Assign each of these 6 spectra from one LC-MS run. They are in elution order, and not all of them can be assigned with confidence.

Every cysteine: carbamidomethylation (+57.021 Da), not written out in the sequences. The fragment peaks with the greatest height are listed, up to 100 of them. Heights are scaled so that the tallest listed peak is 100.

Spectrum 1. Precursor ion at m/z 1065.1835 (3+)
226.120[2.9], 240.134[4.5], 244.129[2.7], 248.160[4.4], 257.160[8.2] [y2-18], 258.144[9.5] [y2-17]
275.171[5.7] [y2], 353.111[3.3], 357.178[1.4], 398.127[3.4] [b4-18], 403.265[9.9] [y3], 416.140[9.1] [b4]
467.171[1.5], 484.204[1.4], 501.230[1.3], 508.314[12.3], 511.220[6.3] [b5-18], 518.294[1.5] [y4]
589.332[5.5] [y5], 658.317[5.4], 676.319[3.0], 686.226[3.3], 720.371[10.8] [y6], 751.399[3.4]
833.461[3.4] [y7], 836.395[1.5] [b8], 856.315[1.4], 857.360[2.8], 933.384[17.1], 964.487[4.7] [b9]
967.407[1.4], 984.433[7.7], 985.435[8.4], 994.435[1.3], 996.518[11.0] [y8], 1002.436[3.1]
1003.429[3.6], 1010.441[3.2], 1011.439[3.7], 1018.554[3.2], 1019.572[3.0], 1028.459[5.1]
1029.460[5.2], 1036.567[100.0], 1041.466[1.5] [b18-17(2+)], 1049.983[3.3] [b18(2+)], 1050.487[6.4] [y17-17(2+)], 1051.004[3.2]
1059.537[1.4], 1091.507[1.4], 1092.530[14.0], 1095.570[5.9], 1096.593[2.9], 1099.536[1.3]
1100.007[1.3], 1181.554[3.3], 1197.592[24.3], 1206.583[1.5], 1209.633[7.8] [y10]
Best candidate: EDGNILGHKLEYNYNSHNVYIMADKQK
Match confidence: high, 90%
Next best: none
Calculated mass: 3192.5298 Da
Mass error: -0.4 ppm
Intensity explained: 28%
Source protein: Green fluorescent protein (GFP, P42212)
Order taken from the database: E1-N4, I5-H8, L10-H17, Q26-K27

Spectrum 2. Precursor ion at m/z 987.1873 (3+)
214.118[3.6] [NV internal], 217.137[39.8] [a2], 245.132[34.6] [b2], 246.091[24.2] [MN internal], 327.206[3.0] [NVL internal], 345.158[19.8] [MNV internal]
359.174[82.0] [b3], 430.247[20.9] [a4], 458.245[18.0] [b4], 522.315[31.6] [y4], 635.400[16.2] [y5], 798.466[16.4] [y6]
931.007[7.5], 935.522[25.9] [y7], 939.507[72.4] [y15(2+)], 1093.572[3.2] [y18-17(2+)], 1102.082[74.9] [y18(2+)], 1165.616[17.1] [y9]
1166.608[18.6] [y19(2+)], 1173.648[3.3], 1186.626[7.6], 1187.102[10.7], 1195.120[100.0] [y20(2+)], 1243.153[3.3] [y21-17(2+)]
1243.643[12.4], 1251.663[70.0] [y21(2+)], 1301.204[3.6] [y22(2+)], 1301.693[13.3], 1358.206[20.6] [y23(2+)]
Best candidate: IMNVLGEPIDERGEIKTEHYLPIHR
Match confidence: very high, 99%
Next best: none
Calculated mass: 2958.5386 Da
Mass error: +0.5 ppm
Intensity explained: 93%
Order taken from the database: I1-M2, P8-D10, E11-K16, T17-E18, P22-R25

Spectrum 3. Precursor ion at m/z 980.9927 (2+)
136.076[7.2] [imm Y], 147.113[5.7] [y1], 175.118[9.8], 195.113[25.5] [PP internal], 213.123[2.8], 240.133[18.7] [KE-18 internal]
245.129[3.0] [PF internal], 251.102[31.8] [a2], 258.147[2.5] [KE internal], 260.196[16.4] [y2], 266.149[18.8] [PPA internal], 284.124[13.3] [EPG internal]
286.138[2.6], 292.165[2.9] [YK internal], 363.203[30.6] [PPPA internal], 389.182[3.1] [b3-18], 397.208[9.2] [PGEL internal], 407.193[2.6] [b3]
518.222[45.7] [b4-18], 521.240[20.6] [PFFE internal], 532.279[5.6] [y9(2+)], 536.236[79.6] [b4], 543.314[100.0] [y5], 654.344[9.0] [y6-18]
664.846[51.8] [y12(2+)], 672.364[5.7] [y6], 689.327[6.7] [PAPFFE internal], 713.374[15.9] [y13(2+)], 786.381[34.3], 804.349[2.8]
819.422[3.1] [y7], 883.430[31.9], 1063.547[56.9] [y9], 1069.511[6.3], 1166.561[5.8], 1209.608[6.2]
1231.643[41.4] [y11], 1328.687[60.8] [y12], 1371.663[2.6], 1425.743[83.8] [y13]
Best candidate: DYKEPPPAPFFEPGELK
Match confidence: very high, 99%
Next best: none
Calculated mass: 1959.9618 Da
Mass error: +4.6 ppm
Intensity explained: 88%
Source protein: Probable aquaporin PIP1-5 (PIP1-5, Q8LAA6)
Order taken from the database: D1-K3, P7-A8, P9-F10, P13-E15

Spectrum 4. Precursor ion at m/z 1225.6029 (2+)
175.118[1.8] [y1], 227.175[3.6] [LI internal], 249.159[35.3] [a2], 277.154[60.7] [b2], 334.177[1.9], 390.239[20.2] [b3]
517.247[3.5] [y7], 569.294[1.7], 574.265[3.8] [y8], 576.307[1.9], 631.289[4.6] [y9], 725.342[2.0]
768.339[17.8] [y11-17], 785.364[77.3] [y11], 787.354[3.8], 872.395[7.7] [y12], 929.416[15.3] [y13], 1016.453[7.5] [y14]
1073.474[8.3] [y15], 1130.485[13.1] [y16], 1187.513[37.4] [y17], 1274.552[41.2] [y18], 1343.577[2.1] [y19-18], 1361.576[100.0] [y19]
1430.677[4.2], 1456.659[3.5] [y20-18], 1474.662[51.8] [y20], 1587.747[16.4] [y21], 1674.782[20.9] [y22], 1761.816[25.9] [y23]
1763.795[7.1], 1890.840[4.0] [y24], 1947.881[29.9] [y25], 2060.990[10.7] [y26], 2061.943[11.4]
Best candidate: YLILGESSLLSSGGGSGSPGGGGGGGGGR
Match confidence: very high, 99%
Next best: none
Calculated mass: 2449.1833 Da
Mass error: +3.2 ppm
Intensity explained: 95%
Order taken from the database: Y1-L2, P19-G20

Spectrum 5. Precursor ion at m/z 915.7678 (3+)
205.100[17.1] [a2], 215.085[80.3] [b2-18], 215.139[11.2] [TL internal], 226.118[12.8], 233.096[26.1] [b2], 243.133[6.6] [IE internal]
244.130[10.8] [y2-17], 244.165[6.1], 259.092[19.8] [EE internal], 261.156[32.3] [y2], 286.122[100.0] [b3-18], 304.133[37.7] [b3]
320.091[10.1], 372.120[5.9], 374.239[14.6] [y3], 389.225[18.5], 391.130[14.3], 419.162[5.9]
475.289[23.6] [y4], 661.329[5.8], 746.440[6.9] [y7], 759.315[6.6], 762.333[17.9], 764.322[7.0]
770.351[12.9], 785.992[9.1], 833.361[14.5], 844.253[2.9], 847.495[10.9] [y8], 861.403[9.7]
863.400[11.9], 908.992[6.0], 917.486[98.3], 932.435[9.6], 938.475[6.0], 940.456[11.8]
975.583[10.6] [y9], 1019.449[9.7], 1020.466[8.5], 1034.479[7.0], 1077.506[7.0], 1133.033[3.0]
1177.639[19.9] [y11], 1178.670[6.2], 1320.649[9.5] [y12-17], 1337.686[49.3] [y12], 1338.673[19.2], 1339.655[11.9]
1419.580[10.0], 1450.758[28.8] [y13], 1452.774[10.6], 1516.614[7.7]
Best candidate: MTAIEEM(ox)AGMDVLCSDKTGTLTLNK
Match confidence: low, 50%
Next best: MTAIEEMAGM(ox)DVLCSDKTGTLTLNK - very low, 35%

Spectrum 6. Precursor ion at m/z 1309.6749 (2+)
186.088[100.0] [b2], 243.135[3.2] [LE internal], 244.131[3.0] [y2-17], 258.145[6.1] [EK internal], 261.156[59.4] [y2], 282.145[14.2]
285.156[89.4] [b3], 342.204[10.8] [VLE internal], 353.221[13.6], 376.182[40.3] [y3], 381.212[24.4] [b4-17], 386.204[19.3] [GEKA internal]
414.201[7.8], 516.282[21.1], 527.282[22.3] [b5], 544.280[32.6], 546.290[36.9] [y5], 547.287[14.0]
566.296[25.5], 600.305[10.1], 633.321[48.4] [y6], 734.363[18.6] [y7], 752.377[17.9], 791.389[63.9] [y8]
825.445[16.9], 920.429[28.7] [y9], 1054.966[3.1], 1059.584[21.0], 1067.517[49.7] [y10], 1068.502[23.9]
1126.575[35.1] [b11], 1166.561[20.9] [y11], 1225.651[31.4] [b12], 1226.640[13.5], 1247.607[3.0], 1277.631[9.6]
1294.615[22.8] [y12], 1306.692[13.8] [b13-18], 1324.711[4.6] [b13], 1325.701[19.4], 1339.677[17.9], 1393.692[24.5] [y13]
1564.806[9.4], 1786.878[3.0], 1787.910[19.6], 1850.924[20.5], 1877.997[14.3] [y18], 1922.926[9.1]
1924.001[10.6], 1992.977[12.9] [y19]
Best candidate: GQVLEVDGEKAVVQVFEGTSGIDNK
Match confidence: very high, 99%
Next best: none
Calculated mass: 2617.3235 Da
Mass error: +4.5 ppm
Intensity explained: 69%
Order taken from the database: G1-Q2, L4-E5, G8-A11, G21-I22, N24-K25

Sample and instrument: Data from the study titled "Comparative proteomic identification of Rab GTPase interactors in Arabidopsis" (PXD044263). Derived from Arabidopsis thaliana. The study sought candidate interactors of post-Golgi Rab GTPases in Arabidopsis roots. GFP-tagged RAB-A5c, RAB-A2a and RAB-G3f were pulled down with anti-GFP beads from crosslinked microsomes, with untagged wild-type Col-0 plants as control, about three replicates per line. Interactor lists were ranked by comparing the proteomes. Recorded for this sample: strain: Col-0; material: roots; treatment: naphthyl acetic acid; dose: 5 µM; time: 3 days after treatment (17 days growth); medium: 0.3x Murashige and Skoog, 1% sucrose, liquid; extract: anti-GFP co-immunoprecipitation of crosslinked microsomes. Protein digestion was performed with trypsin. The instrument used was Q Exactive.